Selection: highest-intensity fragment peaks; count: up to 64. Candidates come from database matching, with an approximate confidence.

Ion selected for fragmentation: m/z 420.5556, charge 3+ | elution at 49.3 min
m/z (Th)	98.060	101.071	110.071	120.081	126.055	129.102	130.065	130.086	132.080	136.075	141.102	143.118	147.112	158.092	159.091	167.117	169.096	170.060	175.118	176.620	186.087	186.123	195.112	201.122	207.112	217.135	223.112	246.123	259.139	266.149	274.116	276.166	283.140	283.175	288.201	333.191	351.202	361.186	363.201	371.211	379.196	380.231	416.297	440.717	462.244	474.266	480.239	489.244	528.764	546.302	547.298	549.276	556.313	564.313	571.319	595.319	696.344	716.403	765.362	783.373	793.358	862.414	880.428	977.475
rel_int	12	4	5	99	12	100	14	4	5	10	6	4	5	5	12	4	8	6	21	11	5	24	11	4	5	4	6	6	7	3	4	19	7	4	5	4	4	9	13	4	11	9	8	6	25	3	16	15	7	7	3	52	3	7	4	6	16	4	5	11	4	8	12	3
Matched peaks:
ion	m/z
y1 +R	175.118
y2 +T	276.166
y3 +W	462.244
y4 +S	549.276
y5 +F	696.344
y6 +S	783.373
y7 +P	880.428
y7^2	440.717
y8 +P	977.475
y8^2	489.244
b2 +GK	186.123
b3 +P	283.175
b4 +P	380.231
b6 +PS	564.313
y1-NH3	158.092
y2-NH3	259.139
y3-NH3^2	223.112
y6-H2O	765.362
y7-H2O	862.414
y8-H2O^2	480.239
y9-H2O^2	528.764
b2-NH3	169.096
b3-NH3	266.149
b4-NH3	363.201
b6-H2O	546.302
int. PP-CO	167.117
int. PP	195.112
int. SW-CO	246.123
int. SW	274.116
int. PPPS	379.196
immonium F	120.081
immonium W	159.091
Match: GKPPPSFSWTR
Match confidence: 95%
Alternative assignments: none
Calculated mass: 1258.6459 Da
Error: -0.7 ppm
Explained intensity: 62%
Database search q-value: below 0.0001
From protein: Neuronal cell adhesion molecule (NRCAM, Q92823)
Protein's organism: Homo sapiens
Measured neutral mass: 1258.645 Da
Order taken from the database: G1-K2

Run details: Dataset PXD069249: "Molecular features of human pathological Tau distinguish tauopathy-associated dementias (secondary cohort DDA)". Organism of origin: Homo sapiens. Experimental condition: material: brain tissue, Brodmann area 39; extract: sarkosyl-insoluble fraction; clinical group: corticobasal degeneration. Cleavage enzyme: trypsin. MS instrument: Q Exactive HF | fragmentation: HCD.